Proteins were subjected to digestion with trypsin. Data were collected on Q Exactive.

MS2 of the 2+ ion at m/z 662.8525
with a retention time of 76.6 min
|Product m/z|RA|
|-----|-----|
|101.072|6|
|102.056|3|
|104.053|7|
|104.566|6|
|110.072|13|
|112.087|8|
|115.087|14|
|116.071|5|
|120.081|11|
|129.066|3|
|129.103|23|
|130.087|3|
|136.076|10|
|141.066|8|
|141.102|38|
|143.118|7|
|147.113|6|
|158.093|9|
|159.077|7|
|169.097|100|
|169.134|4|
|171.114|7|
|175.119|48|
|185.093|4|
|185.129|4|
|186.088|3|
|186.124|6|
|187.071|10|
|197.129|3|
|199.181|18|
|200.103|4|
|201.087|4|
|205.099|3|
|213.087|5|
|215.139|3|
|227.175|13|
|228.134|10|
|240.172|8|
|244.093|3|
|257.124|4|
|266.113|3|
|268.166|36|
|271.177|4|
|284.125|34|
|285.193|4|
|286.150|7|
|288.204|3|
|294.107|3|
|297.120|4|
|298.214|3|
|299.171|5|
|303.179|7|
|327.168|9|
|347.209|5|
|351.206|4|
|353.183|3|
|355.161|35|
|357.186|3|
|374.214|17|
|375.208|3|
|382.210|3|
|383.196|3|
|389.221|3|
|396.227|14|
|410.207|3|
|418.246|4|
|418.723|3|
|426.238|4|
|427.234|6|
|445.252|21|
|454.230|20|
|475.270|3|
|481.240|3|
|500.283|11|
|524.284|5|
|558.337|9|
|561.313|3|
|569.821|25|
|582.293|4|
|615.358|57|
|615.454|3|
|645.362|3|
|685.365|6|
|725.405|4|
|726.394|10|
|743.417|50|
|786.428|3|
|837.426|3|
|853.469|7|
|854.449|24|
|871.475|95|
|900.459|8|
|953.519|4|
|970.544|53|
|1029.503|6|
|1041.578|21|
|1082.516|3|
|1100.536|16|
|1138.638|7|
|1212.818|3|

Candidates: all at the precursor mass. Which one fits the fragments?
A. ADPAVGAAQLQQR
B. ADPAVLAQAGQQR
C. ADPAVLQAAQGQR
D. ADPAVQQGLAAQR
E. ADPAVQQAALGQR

It's D: ADPAVQQGLAAQR. Number of matched b and y ions: 13 for A, 11 for B, 11 for C, 17 for D and 14 for E.

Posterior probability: 99%
Ion assignments:
- y1 +R, 175.119
- y2 +Q, 303.179
- y3 +A, 374.214
- y4 +A, 445.252
- y5 +L, 558.337
- y6 +G, 615.358
- y7 +Q, 743.417
- y8 +Q, 871.475
- y9 +V, 970.544
- y10 +A, 1041.578
- y11 +P, 1138.638
- y11++, 569.821
- b2 +AD, 187.071
- b3 +P, 284.125
- b4 +A, 355.161
- b5 +V, 454.230
- b6 +Q, 582.293
- y1-NH3, 158.093
- y2-NH3, 286.150
- y3-NH3, 357.186
- y7-NH3, 726.394
- y8-NH3, 854.449
- y9-NH3, 953.519
- y11-NH3++, 561.313
- b3-H2O, 266.113
- a2, 159.077
- a4, 327.168
- a5, 426.238
- internal-PA-CO, 141.102
- internal-AV-CO, 143.118
- internal-PA, 169.097
- internal-AV, 171.114
- internal-DP-CO, 185.093
- internal-LA, 185.129
- internal-QG, 186.088
- internal-AQ, 200.103
- internal-DP, 213.087
- internal-VQ, 228.134
- internal-QQ, 257.124
- internal-PAV, 268.166
- internal-AVQ, 299.171
- internal-DPAV, 383.196
- internal-PAVQ, 396.227
- internal-PAVQQ, 524.284
- imm Q, 101.072
- imm R-NH3, 112.087